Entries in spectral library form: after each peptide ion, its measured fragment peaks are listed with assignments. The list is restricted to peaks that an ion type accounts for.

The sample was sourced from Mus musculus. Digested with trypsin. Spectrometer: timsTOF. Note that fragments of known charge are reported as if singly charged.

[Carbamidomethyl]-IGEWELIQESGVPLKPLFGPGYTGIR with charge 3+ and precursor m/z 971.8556
1177.637 (100) y11, 1515.873 (95) y14, 672.299 (39) b5, 357.177 (39) b3, 228.134 (36) b2,
2129.181 (29) y20, 2743.452 (28) y25, 2242.271 (26) y21, 2016.096 (26) y19, 785.383 (25) b6,
339.239 (24) PLK internal, 2371.307 (20) y22, 820.432 (15) y8, 2557.387 (14) y23, 543.254 (14) b4,
967.491 (13) y9, 1888.035 (9) y18, 2686.414 (9) y24, 211.144 (9) PL internal, 316.128 (9) EW internal,
429.216 (9) WEL internal, 1000.040 (8) y19-NH3 2+, 200.140 (8) a2, 898.468 (8) b7, 763.414 (5) y7,
1305.726 (5) y12, 242.150 (4) IQ internal
ID confidence: fairly confident, 90%

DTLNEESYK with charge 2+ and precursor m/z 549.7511
86.097 (100) imm L/I, 136.076 (42) imm Y, 189.087 (32) a2, 769.338 (31) y6, 129.103 (28) y1-H2O,
217.082 (22) b2, 84.082 (21) imm K-NH3, 147.113 (20) y1, 882.419 (19) y7, 84.045 (13) imm E-H2O,
102.056 (12) imm E, 199.072 (11) b2-H2O, 130.087 (10) y1-NH3, 187.144 (9) TL-CO internal, 397.209 (9) y3,
655.292 (9) y5, 310.175 (8) y2, 752.312 (8) y6-NH3, 312.155 (8) b3-H2O, 526.253 (7) y4,
88.040 (6) a1, 197.129 (6) TL-H2O internal, 244.094 (6) NE internal, 228.135 (5) LN internal, 87.056 (4) imm N,
215.139 (3) TL internal, 373.135 (3) NEE internal, 508.242 (3) y4-H2O, 216.098 (3) NE-CO internal
ID confidence: confident, 99%